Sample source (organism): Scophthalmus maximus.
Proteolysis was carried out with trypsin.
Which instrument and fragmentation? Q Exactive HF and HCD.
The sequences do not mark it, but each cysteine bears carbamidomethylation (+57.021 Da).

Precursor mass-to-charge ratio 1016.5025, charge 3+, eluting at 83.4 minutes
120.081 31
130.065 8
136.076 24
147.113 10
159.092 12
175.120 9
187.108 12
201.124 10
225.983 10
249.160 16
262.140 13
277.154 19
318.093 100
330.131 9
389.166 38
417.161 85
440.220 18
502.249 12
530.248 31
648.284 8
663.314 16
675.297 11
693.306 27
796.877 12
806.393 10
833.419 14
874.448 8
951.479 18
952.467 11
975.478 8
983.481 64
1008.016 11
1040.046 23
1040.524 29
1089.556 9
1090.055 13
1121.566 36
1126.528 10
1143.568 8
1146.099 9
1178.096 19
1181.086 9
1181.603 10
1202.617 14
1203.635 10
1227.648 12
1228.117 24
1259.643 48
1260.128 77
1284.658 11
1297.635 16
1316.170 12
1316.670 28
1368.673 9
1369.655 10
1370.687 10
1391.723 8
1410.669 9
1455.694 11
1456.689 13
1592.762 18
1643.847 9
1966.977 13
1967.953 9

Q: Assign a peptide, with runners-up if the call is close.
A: SDDVIYIYLPLYHSAGFLM(+15.99)GLCGAIDK (near certain, 99%)

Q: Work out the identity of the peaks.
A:
b3 318.093
b4 417.161
y18^2 983.481
y22^2 1259.643
a4 389.166
y20^2 1121.566
b5 530.248
Imm-F 120.081
y23^2+i 1316.670
b6 693.306
Imm-Y 136.076
IY internal 277.154
y21^2 1178.096
YIY internal 440.220
y18-CH4SO^2 951.479
y15 1592.762
y12 1297.635
y6 663.314
IY-CO internal 249.160
y8 833.419
y2 262.140
y20-CH4SO^2+i 1090.055
y14+i 1456.689
a5 502.249
y23^2 1316.170
y15^2 796.877
y14 1455.694
b6-H2O 675.297
b7 806.393
y1 147.113
y13 1368.673
y21-CH4SO^2 1146.099
y20-CH4SO^2 1089.556
DDV internal 330.131

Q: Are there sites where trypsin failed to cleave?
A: Zero missed sites.